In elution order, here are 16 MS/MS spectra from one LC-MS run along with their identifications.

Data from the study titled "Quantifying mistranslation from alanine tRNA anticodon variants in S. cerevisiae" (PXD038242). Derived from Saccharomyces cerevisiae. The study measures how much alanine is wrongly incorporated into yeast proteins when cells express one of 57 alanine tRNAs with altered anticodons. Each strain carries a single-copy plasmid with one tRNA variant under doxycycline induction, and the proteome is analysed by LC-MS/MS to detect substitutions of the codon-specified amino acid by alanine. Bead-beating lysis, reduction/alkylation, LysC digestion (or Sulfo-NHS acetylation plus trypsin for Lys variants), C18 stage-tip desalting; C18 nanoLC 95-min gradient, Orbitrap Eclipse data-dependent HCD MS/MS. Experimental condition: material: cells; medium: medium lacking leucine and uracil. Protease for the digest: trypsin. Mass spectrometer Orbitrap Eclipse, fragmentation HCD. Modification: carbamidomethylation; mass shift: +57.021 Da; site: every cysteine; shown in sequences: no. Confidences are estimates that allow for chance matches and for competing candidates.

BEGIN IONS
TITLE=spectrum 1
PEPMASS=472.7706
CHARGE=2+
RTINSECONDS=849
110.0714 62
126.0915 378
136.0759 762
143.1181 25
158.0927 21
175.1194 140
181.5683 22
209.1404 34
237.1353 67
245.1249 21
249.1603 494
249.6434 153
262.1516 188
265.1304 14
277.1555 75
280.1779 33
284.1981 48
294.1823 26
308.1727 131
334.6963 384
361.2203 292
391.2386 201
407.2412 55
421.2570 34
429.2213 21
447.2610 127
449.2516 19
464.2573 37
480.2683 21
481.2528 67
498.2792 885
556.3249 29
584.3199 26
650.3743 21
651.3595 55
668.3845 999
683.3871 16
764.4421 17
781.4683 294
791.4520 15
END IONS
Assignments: 110.0714 = immonium H, 126.0915 = immonium K(ac)-17, 136.0759 = immonium Y, 143.1181 = immonium K(ac), 158.0927 = y1-17, 175.1194 = y1, 209.1404 = internal-HV-28, 237.1353 = internal-HV, 245.1249 = y2-17, 249.1603 = a2, 249.6434 = y4(2+), 262.1516 = y2, 277.1555 = b2, 280.1779 = internal-K[+42.0106]H-28, 284.1981 = internal-LK[+42.0106], 308.1727 = internal-K[+42.0106]H, 334.6963 = y5(2+), 361.2203 = y3, 391.2386 = y6(2+), 407.2412 = internal-K[+42.0106]HV, 421.2570 = internal-LK[+42.0106]H, 447.2610 = b3, 464.2573 = precursor-17(2+), 480.2683 = y4-18, 481.2528 = y4-17, 498.2792 = y4, 556.3249 = a4, 584.3199 = b4, 650.3743 = y5-18, 651.3595 = y5-17, 668.3845 = y5, 683.3871 = b5, 764.4421 = y6-17, 781.4683 = y6
Candidates, best first:
#1 YLK[+42.0106]HVSR (almost certain, 99%)

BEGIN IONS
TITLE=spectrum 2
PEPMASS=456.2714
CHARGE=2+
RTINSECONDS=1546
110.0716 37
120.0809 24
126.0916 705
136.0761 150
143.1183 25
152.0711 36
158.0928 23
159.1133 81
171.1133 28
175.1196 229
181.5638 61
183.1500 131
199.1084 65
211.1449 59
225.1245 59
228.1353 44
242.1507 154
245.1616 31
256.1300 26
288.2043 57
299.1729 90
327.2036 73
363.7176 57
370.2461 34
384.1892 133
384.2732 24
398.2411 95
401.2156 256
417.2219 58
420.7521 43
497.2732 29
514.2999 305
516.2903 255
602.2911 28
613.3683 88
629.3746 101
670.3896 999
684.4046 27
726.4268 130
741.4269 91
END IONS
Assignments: 126.0916 = immonium K(ac)-17, 143.1183 = immonium K(ac), 158.0928 = y1-17, 175.1196 = y1, 183.1500 = internal-IP-28, 211.1449 = internal-IP, 225.1245 = b2-17, 228.1353 = internal-K[+42.0106]G, 242.1507 = b2, 299.1729 = b3, 327.2036 = internal-K[+42.0106]GV, 370.2461 = a4, 384.1892 = y3-17, 398.2411 = b4, 401.2156 = y3, 420.7521 = y7(2+), 497.2732 = y4-17, 514.2999 = y4, 613.3683 = y5, 670.3896 = y6
Candidates, best first:
#1 AK[+42.0106]GVIPER (almost certain, 98%)

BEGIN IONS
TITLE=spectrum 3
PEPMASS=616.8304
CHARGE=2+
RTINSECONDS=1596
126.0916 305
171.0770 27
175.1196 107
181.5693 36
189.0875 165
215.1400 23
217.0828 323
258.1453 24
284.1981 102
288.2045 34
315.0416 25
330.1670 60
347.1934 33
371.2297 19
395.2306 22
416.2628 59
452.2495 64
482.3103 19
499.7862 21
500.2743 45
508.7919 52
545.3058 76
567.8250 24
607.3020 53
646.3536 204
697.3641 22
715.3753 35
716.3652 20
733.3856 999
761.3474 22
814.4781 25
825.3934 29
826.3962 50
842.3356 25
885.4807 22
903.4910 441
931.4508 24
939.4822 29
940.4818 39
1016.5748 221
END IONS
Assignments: 126.0916 = immonium K(ac)-17, 175.1196 = y1, 189.0875 = a2, 217.0828 = b2, 258.1453 = internal-K[+42.0106]S, 284.1981 = internal-LK[+42.0106], 288.2045 = y2, 330.1670 = b3, 371.2297 = internal-LK[+42.0106]S, 416.2628 = y3, 452.2495 = y7(2+), 499.7862 = y8-18(2+), 500.2743 = b4, 508.7919 = y8(2+), 545.3058 = y4, 646.3536 = y5, 715.3753 = y6-18, 716.3652 = y6-17, 733.3856 = y6, 885.4807 = y7-18, 903.4910 = y7, 1016.5748 = y8
Candidates, best first:
#1 SELK[+42.0106]STEQIR (almost certain, 99%)

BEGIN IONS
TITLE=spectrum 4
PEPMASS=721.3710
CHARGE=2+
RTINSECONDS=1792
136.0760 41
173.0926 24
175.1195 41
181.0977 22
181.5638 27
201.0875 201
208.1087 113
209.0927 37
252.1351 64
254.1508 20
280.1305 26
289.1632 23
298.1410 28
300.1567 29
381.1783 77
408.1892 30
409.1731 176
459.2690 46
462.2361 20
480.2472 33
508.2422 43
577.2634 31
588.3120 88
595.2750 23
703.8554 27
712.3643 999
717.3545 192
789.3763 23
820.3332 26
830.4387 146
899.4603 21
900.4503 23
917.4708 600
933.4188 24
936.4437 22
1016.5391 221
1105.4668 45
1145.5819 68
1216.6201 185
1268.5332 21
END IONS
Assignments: 173.0926 = internal-AE-28, 175.1195 = y1, 201.0875 = internal-AE, 208.1087 = b2-18, 209.0927 = b2-17, 280.1305 = b3-17, 289.1632 = y2, 298.1410 = internal-PAE, 300.1567 = internal-EK[+42.0106], 408.1892 = b4-18, 409.1731 = b4-17, 459.2690 = y3, 508.2422 = b5-17, 588.3120 = y4, 595.2750 = b6-17, 712.3643 = precursor-18(2+), 717.3545 = y5, 830.4387 = y6, 899.4603 = y7-18, 900.4503 = y7-17, 917.4708 = y7, 1016.5391 = y8, 1145.5819 = y9, 1216.6201 = y10
Candidates, best first:
#1 QPAEVSIEEK[+42.0106]NR (almost certain, 99%)

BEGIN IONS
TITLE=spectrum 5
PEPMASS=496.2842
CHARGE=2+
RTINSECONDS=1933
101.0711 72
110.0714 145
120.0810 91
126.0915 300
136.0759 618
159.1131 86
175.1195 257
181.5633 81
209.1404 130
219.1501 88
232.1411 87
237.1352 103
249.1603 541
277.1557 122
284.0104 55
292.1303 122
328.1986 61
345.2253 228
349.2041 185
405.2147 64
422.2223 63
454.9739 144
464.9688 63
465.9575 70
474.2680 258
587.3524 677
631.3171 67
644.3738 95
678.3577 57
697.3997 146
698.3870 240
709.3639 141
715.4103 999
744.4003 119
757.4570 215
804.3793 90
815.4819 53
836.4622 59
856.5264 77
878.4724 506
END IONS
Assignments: 101.0711 = immonium Q, 126.0915 = immonium K(ac)-17, 136.0759 = immonium Y, 175.1195 = y1, 249.1603 = a2, 277.1557 = b2, 292.1303 = internal-YQ, 328.1986 = y2-17, 345.2253 = y2, 349.2041 = y5-18(2+), 405.2147 = b3, 474.2680 = y3, 587.3524 = y4, 697.3997 = y5-18, 698.3870 = y5-17, 715.4103 = y5, 878.4724 = y6
Candidates, best first:
#1 IYQLEK[+42.0106]R (almost certain, 99%)

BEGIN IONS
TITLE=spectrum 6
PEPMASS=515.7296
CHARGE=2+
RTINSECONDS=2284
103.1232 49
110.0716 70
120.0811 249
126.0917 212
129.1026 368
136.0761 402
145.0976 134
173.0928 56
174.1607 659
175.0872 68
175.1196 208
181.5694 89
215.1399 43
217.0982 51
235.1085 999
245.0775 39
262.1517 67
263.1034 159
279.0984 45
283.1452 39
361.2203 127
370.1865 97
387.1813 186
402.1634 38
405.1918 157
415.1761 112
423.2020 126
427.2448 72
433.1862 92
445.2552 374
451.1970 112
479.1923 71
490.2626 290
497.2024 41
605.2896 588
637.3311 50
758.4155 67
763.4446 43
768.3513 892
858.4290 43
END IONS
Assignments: 120.0811 = immonium F, 136.0761 = immonium Y, 175.1196 = y1, 235.1085 = a2, 245.0775 = internal-DE, 262.1517 = y2, 263.1034 = b2, 279.0984 = internal-YD, 361.2203 = y3, 490.2626 = y4, 605.2896 = y5, 768.3513 = y6
Candidates, best first:
#1 DFYDEVSR (almost certain, 99%)

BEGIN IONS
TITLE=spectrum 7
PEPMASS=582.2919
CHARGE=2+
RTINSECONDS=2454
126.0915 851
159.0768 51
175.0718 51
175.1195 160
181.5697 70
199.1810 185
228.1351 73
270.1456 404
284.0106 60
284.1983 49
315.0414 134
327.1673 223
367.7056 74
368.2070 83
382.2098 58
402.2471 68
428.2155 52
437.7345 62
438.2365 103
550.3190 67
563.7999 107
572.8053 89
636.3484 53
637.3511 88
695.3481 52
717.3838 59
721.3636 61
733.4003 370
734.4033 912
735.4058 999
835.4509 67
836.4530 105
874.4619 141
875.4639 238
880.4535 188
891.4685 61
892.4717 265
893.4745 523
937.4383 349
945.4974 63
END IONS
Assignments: 175.1195 = y1, 437.7345 = y8(2+), 874.4619 = y8, 945.4974 = y9
Candidates, best first:
#1 MSADAIEIASR (highly likely, 90%)

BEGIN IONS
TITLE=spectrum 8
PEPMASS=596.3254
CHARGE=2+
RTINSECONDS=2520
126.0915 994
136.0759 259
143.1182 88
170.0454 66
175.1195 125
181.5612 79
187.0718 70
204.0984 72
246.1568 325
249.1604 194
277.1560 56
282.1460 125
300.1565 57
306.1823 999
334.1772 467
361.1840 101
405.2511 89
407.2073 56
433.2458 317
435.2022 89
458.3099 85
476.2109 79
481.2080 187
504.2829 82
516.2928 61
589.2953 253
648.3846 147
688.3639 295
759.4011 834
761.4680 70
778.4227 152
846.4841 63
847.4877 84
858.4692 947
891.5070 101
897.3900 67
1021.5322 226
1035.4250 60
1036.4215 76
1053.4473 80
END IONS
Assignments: 126.0915 = immonium K(ac)-17, 136.0759 = immonium Y, 143.1182 = a1, 175.1195 = y1, 187.0718 = internal-DA, 246.1568 = y2, 306.1823 = a2, 334.1772 = b2, 361.1840 = y3, 405.2511 = a3, 433.2458 = b3, 476.2109 = y4, 504.2829 = b4, 589.2953 = y5, 688.3639 = y6, 759.4011 = y7, 858.4692 = y8, 1021.5322 = y9
Candidates, best first:
#1 K[+42.0106]YVAVIDDAR (almost certain, 99%)

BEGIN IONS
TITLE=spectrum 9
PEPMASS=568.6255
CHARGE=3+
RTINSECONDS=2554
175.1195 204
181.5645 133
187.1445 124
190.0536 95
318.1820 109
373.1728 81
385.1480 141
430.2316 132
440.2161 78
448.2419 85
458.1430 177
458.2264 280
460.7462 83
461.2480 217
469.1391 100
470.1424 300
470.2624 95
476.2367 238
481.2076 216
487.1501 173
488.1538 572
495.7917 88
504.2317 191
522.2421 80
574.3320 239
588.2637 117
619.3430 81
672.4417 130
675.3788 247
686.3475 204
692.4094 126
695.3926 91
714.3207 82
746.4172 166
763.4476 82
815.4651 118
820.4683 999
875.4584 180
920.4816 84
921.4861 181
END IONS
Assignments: 175.1195 = y1, 574.3320 = y5, 588.2637 = b5, 675.3788 = y6, 746.4172 = y7, 875.4584 = y8
Candidates, best first:
#1 NTSK[+42.0106]DLQEATGQLTR (highly likely, 85%)

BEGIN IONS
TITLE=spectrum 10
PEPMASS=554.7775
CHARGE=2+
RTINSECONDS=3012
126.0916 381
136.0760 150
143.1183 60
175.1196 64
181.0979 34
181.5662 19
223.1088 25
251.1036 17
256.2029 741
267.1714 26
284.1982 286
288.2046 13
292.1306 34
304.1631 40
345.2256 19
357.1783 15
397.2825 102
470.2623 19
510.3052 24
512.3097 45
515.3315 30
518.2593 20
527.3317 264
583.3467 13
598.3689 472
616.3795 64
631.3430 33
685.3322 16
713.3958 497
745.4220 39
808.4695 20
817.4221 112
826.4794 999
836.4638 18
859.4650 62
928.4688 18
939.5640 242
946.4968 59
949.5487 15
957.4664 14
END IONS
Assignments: 136.0760 = immonium Y, 175.1196 = y1, 292.1306 = b2, 304.1631 = y2, 518.2593 = y4, 631.3430 = y5, 817.4221 = y6
Candidates, best first:
#1 YQWLVDER (highly likely, 90%)

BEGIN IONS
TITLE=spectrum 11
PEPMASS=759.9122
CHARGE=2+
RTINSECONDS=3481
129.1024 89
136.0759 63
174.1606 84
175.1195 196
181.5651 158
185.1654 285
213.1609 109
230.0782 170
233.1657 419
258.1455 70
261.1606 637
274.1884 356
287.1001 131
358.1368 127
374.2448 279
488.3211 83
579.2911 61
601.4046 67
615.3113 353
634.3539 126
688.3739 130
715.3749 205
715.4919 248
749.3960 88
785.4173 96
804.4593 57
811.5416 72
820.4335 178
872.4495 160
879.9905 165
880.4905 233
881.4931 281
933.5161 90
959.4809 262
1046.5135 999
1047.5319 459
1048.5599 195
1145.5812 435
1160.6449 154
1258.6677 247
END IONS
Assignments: 175.1195 = y1, 185.1654 = internal-LV-28, 213.1609 = internal-LV, 233.1657 = a2, 258.1455 = internal-SK[+42.0106], 261.1606 = b2, 274.1884 = y2, 374.2448 = b3, 615.3113 = y5, 785.4173 = y6, 872.4495 = y7, 959.4809 = y8, 1046.5135 = y9, 1145.5812 = y10, 1258.6677 = y11
Candidates, best first:
#1 FLLVSSSK[+42.0106]PEDVR (almost certain, 99%)

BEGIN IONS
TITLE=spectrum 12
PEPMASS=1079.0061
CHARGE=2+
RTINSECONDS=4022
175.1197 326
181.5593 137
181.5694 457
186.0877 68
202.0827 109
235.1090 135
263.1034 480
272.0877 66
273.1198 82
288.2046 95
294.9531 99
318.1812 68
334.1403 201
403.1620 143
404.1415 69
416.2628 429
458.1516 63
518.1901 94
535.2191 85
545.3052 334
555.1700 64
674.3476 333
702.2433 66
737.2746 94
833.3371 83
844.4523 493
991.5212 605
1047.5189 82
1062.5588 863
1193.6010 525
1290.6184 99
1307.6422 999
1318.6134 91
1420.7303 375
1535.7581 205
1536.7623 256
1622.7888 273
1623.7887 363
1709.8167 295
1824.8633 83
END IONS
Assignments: 175.1197 = y1, 186.0877 = internal-AN, 202.0827 = internal-NS, 235.1090 = a2, 263.1034 = b2, 273.1198 = internal-ANS, 288.2046 = y2, 318.1812 = internal-FK[+42.0106], 334.1403 = b3, 404.1415 = internal-NSSD, 416.2628 = y4, 518.1901 = b5-17, 535.2191 = b5, 545.3052 = y5, 674.3476 = y6, 737.2746 = b7, 833.3371 = b8-17, 844.4523 = y7, 991.5212 = y8, 1062.5588 = y9, 1193.6010 = y10, 1290.6184 = y11-17, 1307.6422 = y11, 1420.7303 = y12, 1535.7581 = y13, 1536.7623 = y13+i, 1622.7888 = y14, 1623.7887 = y14+i, 1709.8167 = y15
Candidates, best first:
#1 FDANSSDINMAFK[+42.0106]EEGALR (almost certain, 99%)

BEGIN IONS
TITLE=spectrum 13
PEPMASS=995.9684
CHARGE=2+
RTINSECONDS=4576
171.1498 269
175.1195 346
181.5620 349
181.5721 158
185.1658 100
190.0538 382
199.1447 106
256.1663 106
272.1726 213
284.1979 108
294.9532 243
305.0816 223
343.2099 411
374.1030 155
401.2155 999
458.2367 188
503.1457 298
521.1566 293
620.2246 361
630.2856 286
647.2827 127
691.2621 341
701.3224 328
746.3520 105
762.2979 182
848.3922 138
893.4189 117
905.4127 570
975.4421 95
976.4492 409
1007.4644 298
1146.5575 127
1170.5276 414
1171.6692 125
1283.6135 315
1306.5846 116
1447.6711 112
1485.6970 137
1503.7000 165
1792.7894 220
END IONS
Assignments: 171.1498 = a2, 175.1195 = y1, 199.1447 = b2, 401.2155 = y3, 647.2827 = y5, 746.3520 = y6, 893.4189 = y7, 1007.4644 = y8, 1170.5276 = y9, 1283.6135 = y10, 1485.6970 = y12-18, 1503.7000 = y12, 1792.7894 = y15
Candidates, best first:
#1 VVSSDGYLYNFVMDPER (almost certain, 99%)

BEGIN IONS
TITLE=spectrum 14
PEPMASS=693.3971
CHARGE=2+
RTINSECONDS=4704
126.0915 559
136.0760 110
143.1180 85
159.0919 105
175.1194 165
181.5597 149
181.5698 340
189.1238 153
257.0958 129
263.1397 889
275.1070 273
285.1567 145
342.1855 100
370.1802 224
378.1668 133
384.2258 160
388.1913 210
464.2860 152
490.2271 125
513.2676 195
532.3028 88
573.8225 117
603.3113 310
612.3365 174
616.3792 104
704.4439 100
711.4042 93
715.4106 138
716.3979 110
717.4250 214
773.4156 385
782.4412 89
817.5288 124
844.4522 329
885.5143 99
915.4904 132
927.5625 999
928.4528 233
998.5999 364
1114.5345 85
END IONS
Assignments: 126.0915 = immonium K(ac)-17, 143.1180 = immonium K(ac), 175.1194 = y1, 257.0958 = b2-18, 275.1070 = b2, 370.1802 = b3-18, 388.1913 = b3, 464.2860 = y8(2+), 616.3792 = y5, 717.4250 = y6, 927.5625 = y8, 998.5999 = y9
Candidates, best first:
#1 [+42.0106]-MTIAPITGTIK[+42.0106]R (almost certain, 99%)

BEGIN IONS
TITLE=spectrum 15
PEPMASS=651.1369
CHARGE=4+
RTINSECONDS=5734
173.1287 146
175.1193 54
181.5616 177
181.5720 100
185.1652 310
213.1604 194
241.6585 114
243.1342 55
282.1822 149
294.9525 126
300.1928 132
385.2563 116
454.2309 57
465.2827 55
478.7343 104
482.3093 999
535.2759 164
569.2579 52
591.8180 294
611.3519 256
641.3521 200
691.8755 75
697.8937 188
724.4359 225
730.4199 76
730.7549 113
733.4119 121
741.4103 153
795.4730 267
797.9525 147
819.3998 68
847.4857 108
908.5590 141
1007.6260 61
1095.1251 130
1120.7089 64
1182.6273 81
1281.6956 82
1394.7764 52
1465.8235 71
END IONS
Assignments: 175.1193 = y1, 185.1652 = a2, 213.1604 = b2, 241.6585 = y4(2+), 243.1342 = internal-IE, 282.1822 = b3-18, 300.1928 = b3, 385.2563 = y3, 454.2309 = internal-PK[+42.0106]AD, 465.2827 = y4-17, 482.3093 = y4, 569.2579 = internal-PK[+42.0106]ADD, 611.3519 = y5, 724.4359 = y6, 730.4199 = y19(3+), 730.7549 = y19(3+)+i, 741.4103 = b13(2+), 795.4730 = y7, 797.9525 = b14(2+), 847.4857 = b15(2+), 908.5590 = y8, 1007.6260 = y9, 1095.1251 = y19(2+), 1120.7089 = y10
Candidates, best first:
#1 IVSLPK[+42.0106]ADDIHHLLVLAIEPPLR (almost certain, 99%)

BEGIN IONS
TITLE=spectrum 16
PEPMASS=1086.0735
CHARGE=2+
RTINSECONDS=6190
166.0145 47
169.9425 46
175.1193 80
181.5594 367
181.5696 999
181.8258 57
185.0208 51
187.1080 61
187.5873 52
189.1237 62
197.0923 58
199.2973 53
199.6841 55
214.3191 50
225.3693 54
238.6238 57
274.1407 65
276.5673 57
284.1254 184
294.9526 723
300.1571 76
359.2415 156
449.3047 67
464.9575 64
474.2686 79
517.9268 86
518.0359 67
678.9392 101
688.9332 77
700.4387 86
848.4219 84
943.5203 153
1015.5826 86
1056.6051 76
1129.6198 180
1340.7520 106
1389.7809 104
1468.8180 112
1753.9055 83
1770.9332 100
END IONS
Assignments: 175.1193 = y1, 187.1080 = a2, 197.0923 = b2-18, 274.1407 = a3, 284.1254 = b3-18, 300.1571 = internal-LDA, 359.2415 = y3, 474.2686 = y4, 700.4387 = y6, 943.5203 = y8, 1056.6051 = y9, 1340.7520 = y11, 1468.8180 = y12, 1753.9055 = y15-17, 1770.9332 = y15
Candidates, best first:
#1 [+42.0106]-TASVSNTQNK[+42.0106]LNELLDAIR (almost certain, 99%)